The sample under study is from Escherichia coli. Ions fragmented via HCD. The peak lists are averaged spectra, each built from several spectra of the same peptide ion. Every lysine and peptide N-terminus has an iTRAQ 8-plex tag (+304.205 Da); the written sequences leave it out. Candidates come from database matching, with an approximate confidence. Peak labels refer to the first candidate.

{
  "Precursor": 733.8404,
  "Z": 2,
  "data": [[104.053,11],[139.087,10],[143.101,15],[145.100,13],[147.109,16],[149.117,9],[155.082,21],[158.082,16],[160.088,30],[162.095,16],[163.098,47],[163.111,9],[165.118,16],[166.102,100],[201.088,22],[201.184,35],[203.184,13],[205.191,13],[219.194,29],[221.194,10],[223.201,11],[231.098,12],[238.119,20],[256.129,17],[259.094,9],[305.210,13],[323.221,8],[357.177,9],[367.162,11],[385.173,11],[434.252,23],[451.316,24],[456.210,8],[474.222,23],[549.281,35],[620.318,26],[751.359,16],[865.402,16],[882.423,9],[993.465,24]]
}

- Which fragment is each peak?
  549.281 = b2, 620.318 = b3, 993.465 = b6, 434.252 = b1, 474.222 = y5, 201.088 = y2-H2O, 238.119 = internal-PGT-H2O, 256.129 = internal-PGT, 751.359 = b4, 865.402 = b5, 305.210 = tag ion, 104.053 = immonium M, 385.173 = internal-PGTE, 456.210 = y5-H2O

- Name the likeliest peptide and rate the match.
  EN[Deamidated]AMNQPGTEA
P(correct): 99%

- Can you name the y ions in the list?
  y5.

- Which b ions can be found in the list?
  b1, b2, b3, b4, b5 and b6.